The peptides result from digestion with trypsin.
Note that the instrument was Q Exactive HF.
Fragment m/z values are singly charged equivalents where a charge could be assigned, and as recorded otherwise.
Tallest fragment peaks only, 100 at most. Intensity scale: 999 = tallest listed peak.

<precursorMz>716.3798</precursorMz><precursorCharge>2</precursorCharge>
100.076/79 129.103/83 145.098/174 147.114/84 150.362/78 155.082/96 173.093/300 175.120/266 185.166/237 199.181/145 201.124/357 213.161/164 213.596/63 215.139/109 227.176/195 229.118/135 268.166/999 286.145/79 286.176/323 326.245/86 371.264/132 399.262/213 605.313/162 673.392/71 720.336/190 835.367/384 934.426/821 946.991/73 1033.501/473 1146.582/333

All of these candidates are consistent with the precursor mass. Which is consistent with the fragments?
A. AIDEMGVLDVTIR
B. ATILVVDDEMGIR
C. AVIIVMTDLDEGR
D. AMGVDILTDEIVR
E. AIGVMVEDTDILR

Answer: B

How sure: 99%
Annotated peaks:
m/z 175.120: y1
m/z 605.313: y5
m/z 720.336: y6
m/z 835.367: y7
m/z 934.426: y8
m/z 1033.501: y9
m/z 1146.582: y10
m/z 173.093: b2
m/z 286.176: b3
m/z 399.262: b4
m/z 155.082: b2-H2O
m/z 268.166: b3-H2O
m/z 145.098: a2
m/z 371.264: a4
m/z 185.166: internal-LV-CO
m/z 199.181: internal-IL-CO
m/z 213.161: internal-LV
m/z 215.139: internal-TI
m/z 227.176: internal-IL
m/z 326.245: internal-ILV